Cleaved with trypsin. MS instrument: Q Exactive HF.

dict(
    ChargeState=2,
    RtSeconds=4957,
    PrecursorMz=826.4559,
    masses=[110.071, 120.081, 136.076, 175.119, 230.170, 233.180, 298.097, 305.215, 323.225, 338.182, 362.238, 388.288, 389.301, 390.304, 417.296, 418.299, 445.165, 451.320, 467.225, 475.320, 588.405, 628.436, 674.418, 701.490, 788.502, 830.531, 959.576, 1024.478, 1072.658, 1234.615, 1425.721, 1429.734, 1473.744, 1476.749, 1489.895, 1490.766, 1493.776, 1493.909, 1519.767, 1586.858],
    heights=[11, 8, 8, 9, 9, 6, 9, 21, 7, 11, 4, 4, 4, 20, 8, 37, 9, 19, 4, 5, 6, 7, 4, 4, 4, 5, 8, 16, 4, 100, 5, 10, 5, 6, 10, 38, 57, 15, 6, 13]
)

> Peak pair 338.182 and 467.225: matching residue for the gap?
A gap of 129.043 fits glutamate (E), residue mass 129.043.

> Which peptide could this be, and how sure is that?
(+304.21)-IPLPMTVEEYR [99%]

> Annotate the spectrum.
Y immonium = 136.076 | y1 = 175.119 | whole tag = 305.215 | y2 = 338.182 | a1 = 390.304 | b1 = 418.299 | y3 = 467.225 | b3 = 628.436 | y8 = 1024.478 | y10 = 1234.615

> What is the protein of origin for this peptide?
Phosphatidylinositol transfer protein, membrane-associated 2 (Pitpnm2, A0A8I6AUE0), residues 8 to 18.

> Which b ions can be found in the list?
b1 and b3.

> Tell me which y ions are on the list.
y1, y2, y3, y8 and y10.

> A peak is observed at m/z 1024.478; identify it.
The m/z 1024.478 peak is y8, meaning the last 8 residues (PMTVEEYR), charge 1+.